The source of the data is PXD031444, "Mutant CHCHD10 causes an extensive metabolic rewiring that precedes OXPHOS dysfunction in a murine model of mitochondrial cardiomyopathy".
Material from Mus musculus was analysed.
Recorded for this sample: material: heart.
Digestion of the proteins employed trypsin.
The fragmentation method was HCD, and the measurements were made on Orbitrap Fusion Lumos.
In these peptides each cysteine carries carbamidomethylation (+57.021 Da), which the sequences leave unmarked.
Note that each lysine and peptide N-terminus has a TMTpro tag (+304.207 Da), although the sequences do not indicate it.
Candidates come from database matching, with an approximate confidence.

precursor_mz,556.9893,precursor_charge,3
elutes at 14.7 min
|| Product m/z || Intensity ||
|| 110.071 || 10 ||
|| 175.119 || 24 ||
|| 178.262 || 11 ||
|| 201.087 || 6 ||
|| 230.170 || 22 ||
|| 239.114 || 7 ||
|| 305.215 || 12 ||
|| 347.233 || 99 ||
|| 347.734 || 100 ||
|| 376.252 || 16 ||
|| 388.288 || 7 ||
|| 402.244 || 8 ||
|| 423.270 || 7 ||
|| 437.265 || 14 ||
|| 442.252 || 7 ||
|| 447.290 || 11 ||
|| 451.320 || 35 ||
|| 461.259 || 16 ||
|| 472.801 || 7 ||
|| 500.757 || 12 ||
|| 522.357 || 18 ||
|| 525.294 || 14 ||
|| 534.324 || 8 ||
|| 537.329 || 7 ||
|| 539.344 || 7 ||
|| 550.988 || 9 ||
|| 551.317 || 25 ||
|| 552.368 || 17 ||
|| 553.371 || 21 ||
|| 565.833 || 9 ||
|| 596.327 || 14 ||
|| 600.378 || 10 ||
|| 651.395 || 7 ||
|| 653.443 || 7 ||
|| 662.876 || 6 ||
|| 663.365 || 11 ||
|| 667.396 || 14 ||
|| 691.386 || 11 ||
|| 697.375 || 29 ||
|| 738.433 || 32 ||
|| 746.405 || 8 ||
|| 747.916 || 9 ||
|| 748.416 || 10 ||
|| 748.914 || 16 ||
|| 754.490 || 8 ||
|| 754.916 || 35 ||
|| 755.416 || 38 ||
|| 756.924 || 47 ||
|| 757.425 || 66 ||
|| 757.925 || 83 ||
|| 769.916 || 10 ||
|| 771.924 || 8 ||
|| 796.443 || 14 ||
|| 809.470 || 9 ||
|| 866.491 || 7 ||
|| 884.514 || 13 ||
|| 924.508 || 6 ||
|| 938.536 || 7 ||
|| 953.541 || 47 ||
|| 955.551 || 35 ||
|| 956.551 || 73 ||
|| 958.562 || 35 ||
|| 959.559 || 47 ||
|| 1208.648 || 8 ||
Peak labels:
175.119,y1 +R
402.244,y4 +GGL
596.327,y6 +GH
697.375,y7 +T
796.443,y8 +V
924.508,y9 +Q
1208.648,y12 +GVQ
437.265,b5++
537.329,b7++ +VT
565.833,b8++ +G
662.876,b10++ +HG
691.386,b11++ +G
600.378,b3-NH3
550.988,precursor-H2O+++
551.317,precursor-NH3+++
110.071,immonium H
305.215,cleaved tag
First choice: RGVQQVTGHGGLR
Estimated confidence: 99%
Alternative assignments: none found
Mods: only the fixed ones
Calculated mass: 1667.9504 Da
Protein match: NADH dehydrogenase [ubiquinone] 1 alpha subcomplex subunit 12 (Ndufa12, Q7TMF3)
Protein positions: 9-21
Organism: Mus musculus